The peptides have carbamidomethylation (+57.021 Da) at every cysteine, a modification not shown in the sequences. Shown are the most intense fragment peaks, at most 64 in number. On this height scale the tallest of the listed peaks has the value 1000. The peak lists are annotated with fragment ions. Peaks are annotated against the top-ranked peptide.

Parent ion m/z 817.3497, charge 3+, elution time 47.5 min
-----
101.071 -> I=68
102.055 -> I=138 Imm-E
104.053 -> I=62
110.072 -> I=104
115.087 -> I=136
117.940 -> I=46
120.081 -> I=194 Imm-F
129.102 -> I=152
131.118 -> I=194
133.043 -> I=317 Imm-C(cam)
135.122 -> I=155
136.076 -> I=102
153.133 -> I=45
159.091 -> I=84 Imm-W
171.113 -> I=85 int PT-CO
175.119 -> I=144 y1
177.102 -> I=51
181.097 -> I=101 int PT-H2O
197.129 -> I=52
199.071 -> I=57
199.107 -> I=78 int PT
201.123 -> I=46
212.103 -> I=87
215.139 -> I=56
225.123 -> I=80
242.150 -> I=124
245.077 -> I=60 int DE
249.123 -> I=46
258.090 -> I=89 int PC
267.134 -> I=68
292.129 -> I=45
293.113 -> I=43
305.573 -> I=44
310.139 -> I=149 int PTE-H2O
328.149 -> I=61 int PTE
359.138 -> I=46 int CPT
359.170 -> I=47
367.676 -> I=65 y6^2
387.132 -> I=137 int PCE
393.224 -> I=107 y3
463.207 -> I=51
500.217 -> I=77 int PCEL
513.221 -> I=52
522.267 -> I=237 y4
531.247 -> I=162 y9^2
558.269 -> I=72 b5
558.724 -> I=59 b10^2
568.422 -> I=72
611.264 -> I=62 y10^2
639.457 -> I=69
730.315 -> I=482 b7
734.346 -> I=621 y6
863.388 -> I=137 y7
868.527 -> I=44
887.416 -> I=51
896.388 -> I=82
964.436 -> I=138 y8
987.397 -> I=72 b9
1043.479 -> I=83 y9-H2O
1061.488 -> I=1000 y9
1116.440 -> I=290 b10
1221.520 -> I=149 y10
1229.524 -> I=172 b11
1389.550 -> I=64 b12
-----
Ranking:
* KGEGWGDPCELCPTEPDEAFR (high, 99%)
PTMs: only the fixed ones | Error: -1.7 ppm | Share of listed intensity explained: 71% | Backbone bonds with an ion: 12 of 20 | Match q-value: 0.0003 | Protein match: Fibrillin-1 (Fbn1, Q61554) | Location: 2090-2110 | Neutral mass: 2449.027 Da | Order taken from the database: K1-W5, G6-D7, P8-C9, P16-D17, A19-F20

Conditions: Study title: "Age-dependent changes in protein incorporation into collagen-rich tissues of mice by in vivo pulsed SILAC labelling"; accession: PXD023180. Origin (species): Mus musculus. Conditions of this sample: treatment: pulsed SILAC heavy lysine diet. Proteins were subjected to digestion with trypsin. Method used for fragmentation: HCD.